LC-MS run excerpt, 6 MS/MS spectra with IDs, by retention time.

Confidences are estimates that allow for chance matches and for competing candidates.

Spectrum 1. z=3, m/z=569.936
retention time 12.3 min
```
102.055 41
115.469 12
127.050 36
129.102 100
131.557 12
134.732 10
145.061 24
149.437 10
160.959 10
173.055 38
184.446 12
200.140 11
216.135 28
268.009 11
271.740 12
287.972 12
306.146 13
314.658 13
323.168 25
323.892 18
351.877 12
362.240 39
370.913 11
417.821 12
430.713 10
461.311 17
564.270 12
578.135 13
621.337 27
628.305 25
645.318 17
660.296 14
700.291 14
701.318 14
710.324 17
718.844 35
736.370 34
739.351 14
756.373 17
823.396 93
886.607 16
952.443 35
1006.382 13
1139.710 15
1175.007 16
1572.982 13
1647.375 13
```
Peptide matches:
1. GDVKNNQESDC(+57.02)VSKK: firm
Calculated mass: 1706.7894 Da; Protein's organism: Homo sapiens
Peak assignments: 129.102 [y1-H2O] | 823.396 [y7] | 102.055 [Imm-E] | 362.240 [y3] | 173.055 [b2] | 952.443 [y8] | 718.844 [y12++] | 736.370 [y6] | 216.135 [int. SK] | 621.337 [y5] | 628.305 [b6] | 145.061 [a2] | 756.373 [b7] | 710.324 [y12-NH3++] | 461.311 [y4] | 739.351 [b7-NH3] | 306.146 [b6-NH3++] | 314.658 [b6++] | 564.270 [p-NH3+++]

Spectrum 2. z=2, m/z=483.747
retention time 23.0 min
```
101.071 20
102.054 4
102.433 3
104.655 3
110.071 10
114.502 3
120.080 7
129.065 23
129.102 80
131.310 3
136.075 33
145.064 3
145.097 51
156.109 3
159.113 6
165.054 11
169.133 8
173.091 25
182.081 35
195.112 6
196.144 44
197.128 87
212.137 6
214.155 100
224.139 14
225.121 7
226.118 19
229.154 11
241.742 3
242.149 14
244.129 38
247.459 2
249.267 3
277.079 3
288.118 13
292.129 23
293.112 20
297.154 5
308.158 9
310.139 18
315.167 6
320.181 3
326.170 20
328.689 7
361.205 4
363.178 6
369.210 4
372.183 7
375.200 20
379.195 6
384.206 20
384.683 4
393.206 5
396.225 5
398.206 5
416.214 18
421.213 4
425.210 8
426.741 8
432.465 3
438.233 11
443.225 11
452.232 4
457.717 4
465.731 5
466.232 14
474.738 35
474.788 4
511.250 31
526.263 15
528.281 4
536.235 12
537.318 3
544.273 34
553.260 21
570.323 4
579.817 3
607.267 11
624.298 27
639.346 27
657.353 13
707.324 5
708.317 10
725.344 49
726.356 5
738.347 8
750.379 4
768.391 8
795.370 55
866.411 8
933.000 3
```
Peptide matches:
1. QITADKQY: firm
Calculated mass: 965.4818 Da; Protein's organism: Homo sapiens
Peak assignments: 214.155 [a2] | 145.097 [int. TA-CO] | 725.344 [y6] | 244.129 [int. DK] | 182.081 [y1] | 474.738 [p-H2O++] | 136.075 [Imm-Y] | 511.250 [b5-H2O] | 639.346 [b6-H2O] | 624.298 [y5] | 173.091 [int. TA] | 292.129 [y2-H2O] | 553.260 [y4] | 384.206 [b7-H2O++] | 326.170 [b3-NH3] | 101.071 [a1] | 293.112 [y2-NH3] | 310.139 [y2] | 416.214 [int. TADK] | 242.149 [b2] | 224.139 [b2-H2O] | 657.353 [b6] | 288.118 [int. TAD] | 536.235 [y4-NH3] | 438.233 [y3] | 607.267 [y5-NH3] | 443.225 [int. ADKQ] | 708.317 [y6-NH3] | 768.391 [b7-NH3] | 225.121 [b2-NH3] | 315.167 [int. ADK] | 363.178 [y6++] | 396.225 [b4-H2O] | 393.206 [b7++]

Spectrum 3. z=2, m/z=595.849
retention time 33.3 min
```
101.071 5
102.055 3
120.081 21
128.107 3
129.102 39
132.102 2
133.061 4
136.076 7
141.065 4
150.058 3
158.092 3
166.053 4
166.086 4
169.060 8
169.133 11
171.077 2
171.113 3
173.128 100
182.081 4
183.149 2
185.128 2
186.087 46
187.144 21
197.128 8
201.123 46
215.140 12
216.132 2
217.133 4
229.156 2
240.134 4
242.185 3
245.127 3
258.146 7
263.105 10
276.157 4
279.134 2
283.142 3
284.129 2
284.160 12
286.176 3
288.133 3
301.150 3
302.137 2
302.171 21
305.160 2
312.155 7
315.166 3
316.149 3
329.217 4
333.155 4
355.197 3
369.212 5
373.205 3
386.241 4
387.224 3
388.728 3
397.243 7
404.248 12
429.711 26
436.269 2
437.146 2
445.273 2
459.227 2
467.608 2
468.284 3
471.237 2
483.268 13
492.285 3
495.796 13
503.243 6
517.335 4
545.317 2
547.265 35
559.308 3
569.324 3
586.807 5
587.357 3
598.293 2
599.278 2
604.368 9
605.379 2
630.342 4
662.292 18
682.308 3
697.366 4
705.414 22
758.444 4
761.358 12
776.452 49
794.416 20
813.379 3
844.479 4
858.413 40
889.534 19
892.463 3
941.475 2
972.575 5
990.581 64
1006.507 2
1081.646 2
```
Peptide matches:
1. TVTLATSIKEK: good
Calculated mass: 1189.6918 Da; Protein's organism: Homo sapiens
Peak assignments: 173.128 [a2] | 990.581 [y9] | 776.452 [y7] | 201.123 [b2] | 129.102 [y1-H2O] | 705.414 [y6] | 187.144 [int. TL-CO] | 302.171 [b3] | 889.534 [y8] | 495.796 [y9++] | 284.160 [b3-H2O] | 215.140 [int. TL] | 404.248 [y3] | 604.368 [y5] | 197.128 [int. TL-H2O] | 397.243 [b4-H2O] | 258.146 [y2-H2O] | 972.575 [y9-H2O] | 517.335 [y4] | 276.157 [y2] | 758.444 [y7-H2O] | 386.241 [y3-H2O] | 329.217 [int. SIK] | 286.176 [int. TLA] | 468.284 [b5-H2O] | 387.224 [y3-NH3] | 102.055 [Imm-E] | 569.324 [b6-H2O] | 242.185 [int. IK] | 388.728 [y7++] | 445.273 [y8++] | 436.269 [y8-H2O++] | 185.128 [int. LA]

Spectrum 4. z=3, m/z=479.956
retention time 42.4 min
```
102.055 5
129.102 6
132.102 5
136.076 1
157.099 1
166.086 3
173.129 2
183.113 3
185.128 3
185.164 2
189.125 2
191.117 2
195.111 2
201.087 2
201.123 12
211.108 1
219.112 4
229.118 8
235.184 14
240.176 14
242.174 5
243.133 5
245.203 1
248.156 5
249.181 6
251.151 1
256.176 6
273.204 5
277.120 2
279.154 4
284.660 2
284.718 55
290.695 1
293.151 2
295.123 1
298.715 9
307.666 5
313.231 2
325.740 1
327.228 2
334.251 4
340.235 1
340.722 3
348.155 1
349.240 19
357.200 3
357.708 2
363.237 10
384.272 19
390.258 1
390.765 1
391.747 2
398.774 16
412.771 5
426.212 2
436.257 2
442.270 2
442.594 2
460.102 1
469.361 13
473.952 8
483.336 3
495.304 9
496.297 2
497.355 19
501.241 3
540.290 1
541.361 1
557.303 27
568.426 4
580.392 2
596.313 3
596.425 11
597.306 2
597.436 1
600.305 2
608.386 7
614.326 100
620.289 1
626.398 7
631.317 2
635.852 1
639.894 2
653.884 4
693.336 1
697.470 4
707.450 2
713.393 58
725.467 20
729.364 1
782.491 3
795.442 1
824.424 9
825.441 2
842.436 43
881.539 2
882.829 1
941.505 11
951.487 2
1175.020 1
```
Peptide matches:
1. RVKIVEVGPRDGL: firm
Calculated mass: 1436.8463 Da; Protein's organism: Homo sapiens
Peak assignments: 614.326 [y6] | 713.393 [y7] | 842.436 [y8] | 557.303 [y5] | 725.467 [b6] | 384.272 [b3] | 497.355 [b4] | 240.176 [b4-H2O++] | 469.361 [a4] | 201.123 [int. VE-CO] | 596.425 [b5] | 941.505 [y9] | 363.237 [b6++] | 298.715 [b5++] | 824.424 [y8-H2O] | 229.118 [int. VE] | 473.952 [p-H2O+++] | 129.102 [int. VG-CO] | 256.176 [b2] | 249.181 [b4++] | 102.055 [Imm-E] | 412.771 [b7++] | 307.666 [y6++] | 132.102 [y1] | 568.426 [a5] | 697.470 [a6] | 279.154 [y5++] | 653.884 [b12++] | 357.200 [y7++] | 596.313 [y6-H2O] | 189.125 [y2] | 707.450 [b6-H2O] | 426.212 [int. GPRD] | 211.108 [int. VE-H2O] | 157.099 [int. VG]

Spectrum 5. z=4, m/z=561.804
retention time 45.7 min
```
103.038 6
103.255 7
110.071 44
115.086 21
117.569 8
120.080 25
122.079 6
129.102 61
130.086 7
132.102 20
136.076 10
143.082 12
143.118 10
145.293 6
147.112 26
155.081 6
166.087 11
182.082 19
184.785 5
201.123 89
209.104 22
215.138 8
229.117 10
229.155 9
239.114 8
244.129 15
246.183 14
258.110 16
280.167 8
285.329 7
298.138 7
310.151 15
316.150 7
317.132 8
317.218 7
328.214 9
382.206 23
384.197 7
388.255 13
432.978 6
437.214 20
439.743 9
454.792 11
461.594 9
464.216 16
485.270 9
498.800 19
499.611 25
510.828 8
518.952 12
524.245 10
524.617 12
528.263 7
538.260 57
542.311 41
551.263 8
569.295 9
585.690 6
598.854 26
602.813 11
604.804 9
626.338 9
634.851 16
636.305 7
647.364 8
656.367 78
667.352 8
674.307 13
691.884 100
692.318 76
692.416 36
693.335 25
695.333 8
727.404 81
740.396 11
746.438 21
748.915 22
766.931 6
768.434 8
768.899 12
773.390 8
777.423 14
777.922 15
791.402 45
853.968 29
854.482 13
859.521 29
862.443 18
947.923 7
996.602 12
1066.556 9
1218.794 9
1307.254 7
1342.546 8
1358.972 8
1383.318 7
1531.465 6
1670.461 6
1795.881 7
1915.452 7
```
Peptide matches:
1. DIAHTPGVAADLSHIETKAAVK: firm
Calculated mass: 2243.1910 Da; Protein's organism: Homo sapiens
Peak assignments: 691.884 [y13++] | 201.123 [a2] | 727.404 [y14++] | 656.367 [y12++] | 129.102 [y1-H2O] | 538.260 [b5] | 791.402 [b8] | 110.071 [Imm-H] | 542.311 [y10++] | 853.968 [y17++] | 859.521 [y8] | 598.854 [y11++] | 147.112 [y1] | 693.335 [b14++] | 209.104 [int. AH] | 746.438 [y7] | 115.086 [int. AA-CO] | 437.214 [b4] | 498.800 [y9++] | 862.443 [b9] | 258.110 [int. AAD] | 310.151 [int. AHT] | 246.183 [y2] | 388.255 [y4] | 143.082 [int. AA] | 229.117 [b2] | 461.594 [y13+++] | 485.270 [y14+++] | 229.155 [y2-NH3] | 239.114 [int. HT] | 773.390 [b8-H2O] | 647.364 [y12-H2O++] | 768.434 [y15-NH3++] | 317.218 [y3] | 316.150 [int. DLS] | 130.086 [y1-NH3] | 298.138 [int. DLS-H2O] | 155.081 [int. PG]

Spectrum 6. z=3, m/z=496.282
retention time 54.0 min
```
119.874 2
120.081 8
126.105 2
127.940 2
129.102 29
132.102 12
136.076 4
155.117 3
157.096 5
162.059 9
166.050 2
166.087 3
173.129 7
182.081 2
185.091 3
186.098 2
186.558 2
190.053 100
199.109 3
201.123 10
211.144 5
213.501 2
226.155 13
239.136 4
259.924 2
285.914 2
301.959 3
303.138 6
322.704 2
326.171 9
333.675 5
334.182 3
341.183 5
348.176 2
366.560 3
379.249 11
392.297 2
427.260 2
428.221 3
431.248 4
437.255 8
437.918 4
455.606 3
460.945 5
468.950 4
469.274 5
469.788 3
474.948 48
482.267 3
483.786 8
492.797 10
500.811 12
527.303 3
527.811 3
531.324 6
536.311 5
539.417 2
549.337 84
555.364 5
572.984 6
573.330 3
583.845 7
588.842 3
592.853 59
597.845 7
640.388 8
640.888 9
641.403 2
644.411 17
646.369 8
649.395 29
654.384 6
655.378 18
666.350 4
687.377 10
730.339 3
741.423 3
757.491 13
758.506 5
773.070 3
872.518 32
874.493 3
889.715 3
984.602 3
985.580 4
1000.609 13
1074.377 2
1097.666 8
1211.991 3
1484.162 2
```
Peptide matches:
1. (+42.01)-M(+15.99)LSPKDILRKDL: firm
Calculated mass: 1485.8225 Da; Protein's organism: Homo sapiens
Peak assignments: 190.053 [b1] | 549.337 [y9++] | 592.853 [y10++] | 474.948 [p-CH4SO+++] | 872.518 [y7] | 649.395 [y11++] | 644.411 [y5] | 1000.609 [y8] | 226.155 [int. PK] | 757.491 [y6] | 500.811 [y8++] | 132.102 [y1] | 379.249 [y6++] | 201.123 [int. LS] | 162.059 [a1] | 326.171 [b3-CH4SO] | 640.888 [y11-H2O++ isotope] | 640.388 [y11-H2O++] | 1097.666 [y9] | 173.129 [int. LS-CO] | 583.845 [y10-H2O++] | 303.138 [b2] | 531.324 [y4] | 157.096 [int. SP-CO] | 341.183 [int. PKD] | 730.339 [b6] | 185.091 [int. SP] | 366.560 [y9+++] | 322.704 [y5++]

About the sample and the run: organism=Homo sapiens. Precursor fragmentation: HCD.